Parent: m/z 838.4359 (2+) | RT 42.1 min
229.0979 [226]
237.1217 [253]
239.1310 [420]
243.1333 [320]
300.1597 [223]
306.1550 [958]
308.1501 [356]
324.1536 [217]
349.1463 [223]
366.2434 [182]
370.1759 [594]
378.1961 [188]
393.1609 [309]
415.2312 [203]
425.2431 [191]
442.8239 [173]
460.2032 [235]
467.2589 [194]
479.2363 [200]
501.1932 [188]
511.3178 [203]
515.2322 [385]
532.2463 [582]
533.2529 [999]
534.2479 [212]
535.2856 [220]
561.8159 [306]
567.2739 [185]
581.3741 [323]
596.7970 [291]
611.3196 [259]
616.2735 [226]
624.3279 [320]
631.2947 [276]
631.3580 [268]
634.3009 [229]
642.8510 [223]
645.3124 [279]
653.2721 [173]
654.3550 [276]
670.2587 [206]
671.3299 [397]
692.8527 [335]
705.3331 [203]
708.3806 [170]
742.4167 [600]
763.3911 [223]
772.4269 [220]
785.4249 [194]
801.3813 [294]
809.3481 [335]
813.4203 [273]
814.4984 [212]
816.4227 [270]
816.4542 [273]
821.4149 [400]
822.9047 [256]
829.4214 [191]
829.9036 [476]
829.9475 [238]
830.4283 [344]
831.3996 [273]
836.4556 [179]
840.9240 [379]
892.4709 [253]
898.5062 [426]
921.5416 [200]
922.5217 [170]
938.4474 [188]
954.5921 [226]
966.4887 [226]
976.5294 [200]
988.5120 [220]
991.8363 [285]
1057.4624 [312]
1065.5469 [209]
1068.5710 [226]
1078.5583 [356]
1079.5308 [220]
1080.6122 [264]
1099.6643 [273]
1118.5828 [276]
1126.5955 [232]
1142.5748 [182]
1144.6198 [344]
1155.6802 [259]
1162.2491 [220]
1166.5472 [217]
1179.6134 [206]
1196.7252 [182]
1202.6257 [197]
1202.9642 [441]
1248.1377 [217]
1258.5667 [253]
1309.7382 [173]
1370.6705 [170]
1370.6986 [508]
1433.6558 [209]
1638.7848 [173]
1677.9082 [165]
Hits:
1. C[Pyro-carbamidomethyl]LIYTQILRPEMR, very weak
Precursor neutral mass: 1674.857 Da
Peak annotations:
229.0979 → a(2)
306.1550 → y(2)
370.1759 → b(3)
515.2322 → b(4)-H2O
532.2463 → y(4)
533.2529 → b(4)
616.2735 → b(5)-H2O
634.3009 → b(5)
671.3299 → y(5)-NH3
829.4214 → p-H2O^2+
829.9036 → p-NH3^2+
988.5120 → b(8)
1126.5955 → b(9)-H2O
1144.6198 → b(9)
1370.6986 → b(11)

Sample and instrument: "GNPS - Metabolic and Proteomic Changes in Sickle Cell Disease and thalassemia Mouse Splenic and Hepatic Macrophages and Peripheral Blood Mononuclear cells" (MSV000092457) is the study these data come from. Sample: Mus musculus. The study asks how macrophage metabolism and proteome are reprogrammed in two mouse models of beta-globin disorders: Berkeley sickle cell mice (Berk-ss) and beta-thalassemia mice (Hbbth3/+). Both are compared with background C57BL6/J mice. Spleen macrophages, liver macrophages and peripheral blood mononuclear cells were profiled by metabolomics and proteomics. The sample: material: spleen macrophages; health: beta-thalassemia; genotype: Hbbth3/+ (heterozygous beta1/beta2 globin deletion). The proteins were cleaved with trypsin. The measurements were made on timsTOF Pro 2.